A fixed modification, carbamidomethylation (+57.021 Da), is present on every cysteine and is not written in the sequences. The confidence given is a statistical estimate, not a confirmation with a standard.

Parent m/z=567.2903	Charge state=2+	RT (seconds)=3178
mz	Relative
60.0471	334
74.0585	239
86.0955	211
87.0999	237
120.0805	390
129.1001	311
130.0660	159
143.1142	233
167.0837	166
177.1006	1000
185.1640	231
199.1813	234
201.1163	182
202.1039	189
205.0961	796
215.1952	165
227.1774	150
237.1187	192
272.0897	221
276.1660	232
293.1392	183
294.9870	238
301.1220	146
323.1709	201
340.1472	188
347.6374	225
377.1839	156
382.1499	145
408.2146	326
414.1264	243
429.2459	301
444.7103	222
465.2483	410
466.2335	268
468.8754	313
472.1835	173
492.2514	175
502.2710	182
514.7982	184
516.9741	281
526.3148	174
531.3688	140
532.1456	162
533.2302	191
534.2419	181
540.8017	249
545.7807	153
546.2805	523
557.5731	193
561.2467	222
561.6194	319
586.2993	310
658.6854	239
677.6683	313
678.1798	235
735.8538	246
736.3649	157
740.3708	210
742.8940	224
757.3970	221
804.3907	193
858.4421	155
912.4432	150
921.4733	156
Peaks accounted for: y2 +TR 276.17, y4 +FY 586.30, y5 +K[Carbamyl] 757.40, y6 +T 858.44, y7(2+) +A 465.25, b2 +GF 205.10, b4 +AT 377.18, y5-17 740.37, y7-17 912.44, a2 177.10, imm. T 74.06, imm. F 120.08
Candidate: GFATK[Carbamyl]FYTR
Confidence in the match: 90%
Calculated monoisotopic mass: 1132.5665 Da
Explained intensity: 27%
Neutral mass: 1132.566 Da

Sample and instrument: Species: Morus alba. Conditions of this sample: material: suspension culture cells; extract: total protein, phenol extraction, tryptic digest. Peptides were produced with trypsin as the protease. Run on 6550 iFunnel Q-TOF LC/MS, fragmented with CID.